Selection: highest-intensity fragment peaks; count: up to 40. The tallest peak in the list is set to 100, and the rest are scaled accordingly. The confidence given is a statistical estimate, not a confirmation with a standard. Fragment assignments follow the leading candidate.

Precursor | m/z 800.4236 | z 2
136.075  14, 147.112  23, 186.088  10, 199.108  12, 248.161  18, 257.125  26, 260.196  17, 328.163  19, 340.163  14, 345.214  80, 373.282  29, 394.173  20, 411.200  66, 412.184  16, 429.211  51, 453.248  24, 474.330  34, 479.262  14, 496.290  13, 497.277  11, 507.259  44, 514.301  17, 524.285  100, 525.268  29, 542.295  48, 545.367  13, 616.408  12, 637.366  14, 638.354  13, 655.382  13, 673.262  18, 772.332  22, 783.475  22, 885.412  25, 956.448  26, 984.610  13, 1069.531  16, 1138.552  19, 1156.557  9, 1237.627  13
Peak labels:
147.11	y_1
248.16	y_2
345.21	y_3
984.61	y_10
673.26	b_6
772.33	b_7
885.41	b_8
956.45	b_9
1069.53	b_10
1156.56	b_11
1138.55	b_11-H2O
1237.63	b_12-H2O
136.08	Imm-Y
Assignment: ADYEHGVLAISVPTK
Chance of being right: 99%
PTMs: none; Monoisotopic mass: 1598.8304 Da; Error: +1.4 ppm; Matched intensity: 30%; Cleavages seen: 10 of 14; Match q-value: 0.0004; Source protein: Heat shock protein 22 (HSP22, A0A096ZSN4); Protein positions: 137-151; Neutral mass: 1598.833 Da; Order taken from the database: A1-H5

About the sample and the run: The sample is from Pyropia haitanensis. Sample conditions: material: thalli; treatment: desiccation to 5% relative water content. Protein cleavage by trypsin. The peptide ions were fragmented by HCD; the mass spectrometer was Orbitrap Fusion Lumos.